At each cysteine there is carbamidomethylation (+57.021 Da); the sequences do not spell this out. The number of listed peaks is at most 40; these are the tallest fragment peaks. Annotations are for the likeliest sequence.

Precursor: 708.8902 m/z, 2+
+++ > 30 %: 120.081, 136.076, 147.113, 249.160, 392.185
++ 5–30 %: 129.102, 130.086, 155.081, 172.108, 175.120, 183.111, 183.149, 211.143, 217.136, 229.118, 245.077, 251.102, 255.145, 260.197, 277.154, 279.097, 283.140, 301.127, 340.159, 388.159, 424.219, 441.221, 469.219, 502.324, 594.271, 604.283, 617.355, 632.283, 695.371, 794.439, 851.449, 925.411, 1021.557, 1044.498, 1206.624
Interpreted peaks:
y(1) 147.113
y(2) 260.197
y(4) 502.324
y(5) 617.355
y(7) 851.449
y(9) 1021.557
b(2) 211.143
b(10) 1044.498
y(1)-H2O 129.102
y(1)-NH3 130.086
a(2) 183.149
internal PGQ 283.140
internal PGQG 340.159
immonium F 120.081
Match: IPGQGLSFDELLK - firm
PTMs: none | Elemental formula: C65H105N15O20 | Theoretical neutral mass: 1415.7660 Da | Precursor mass error: -0.1 ppm | Intensity explained: 38% | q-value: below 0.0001 | Source protein: Metalloprotease PmbA (tldE, B4EX41) | Protein's organism: Proteus mirabilis | Observed mass: 1415.766 Da | Stretches of unproven order: I1-P2, G3-Q4, G5-L6, S7-F8

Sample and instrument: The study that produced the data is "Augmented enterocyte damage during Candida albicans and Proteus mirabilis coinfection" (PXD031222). Organisms in this study: Candida albicans and Proteus mirabilis HI4320. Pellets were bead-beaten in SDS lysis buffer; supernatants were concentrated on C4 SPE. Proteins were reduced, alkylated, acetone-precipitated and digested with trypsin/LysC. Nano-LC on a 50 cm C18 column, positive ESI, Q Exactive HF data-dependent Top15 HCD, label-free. Conditions of this sample: strain: HI4320; medium: KBM cell culture medium; treatment: none (unconditioned medium); time: 5 h. Enzymatic digestion was performed using trypsin. MS used: Q Exactive HF.